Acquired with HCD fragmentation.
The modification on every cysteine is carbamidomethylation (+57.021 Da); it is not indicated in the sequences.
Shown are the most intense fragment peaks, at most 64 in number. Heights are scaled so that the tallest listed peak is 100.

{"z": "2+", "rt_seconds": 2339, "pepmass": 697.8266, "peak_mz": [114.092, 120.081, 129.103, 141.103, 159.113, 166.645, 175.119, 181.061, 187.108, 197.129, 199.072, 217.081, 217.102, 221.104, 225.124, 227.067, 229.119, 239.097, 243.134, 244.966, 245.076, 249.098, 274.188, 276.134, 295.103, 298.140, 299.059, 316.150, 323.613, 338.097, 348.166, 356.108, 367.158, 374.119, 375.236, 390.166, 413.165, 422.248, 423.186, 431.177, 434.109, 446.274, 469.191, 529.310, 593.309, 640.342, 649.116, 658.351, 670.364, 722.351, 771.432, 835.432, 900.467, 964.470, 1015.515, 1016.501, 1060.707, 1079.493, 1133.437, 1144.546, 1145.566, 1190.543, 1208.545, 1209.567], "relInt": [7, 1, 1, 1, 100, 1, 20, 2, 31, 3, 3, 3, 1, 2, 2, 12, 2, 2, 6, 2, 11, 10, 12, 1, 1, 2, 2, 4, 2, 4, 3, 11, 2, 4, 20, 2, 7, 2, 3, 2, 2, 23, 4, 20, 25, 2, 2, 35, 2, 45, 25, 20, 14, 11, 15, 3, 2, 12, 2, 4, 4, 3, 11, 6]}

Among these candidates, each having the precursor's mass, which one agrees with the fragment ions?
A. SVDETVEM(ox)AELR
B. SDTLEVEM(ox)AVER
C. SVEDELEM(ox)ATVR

C, namely SVEDELEM(ox)ATVR.

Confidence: 99%
Labelled peaks:
- 159.113: a2
- 175.119: y1
- 187.108: b2
- 217.081: internal ED-CO
- 225.124: internal EL-H2O
- 227.067: internal ED-H2O
- 229.119: internal VE
- 243.134: internal EL
- 245.076: internal ED
- 274.188: y2
- 298.140: b3-H2O
- 316.150: b3
- 356.108: internal EDE-H2O
- 374.119: internal EDE
- 375.236: y3
- 390.166: internal LEM(ox)
- 413.165: b4-H2O
- 431.177: b4
- 446.274: y4
- 529.310: y5-CH4SO
- 593.309: y5
- 658.351: y6-CH4SO
- 722.351: y6
- 771.432: y7-CH4SO
- 835.432: y7
- 964.470: y8
- 1079.493: y9
- 1144.546: y10-CH4SO
- 1190.543: y10-H2O
- 1208.545: y10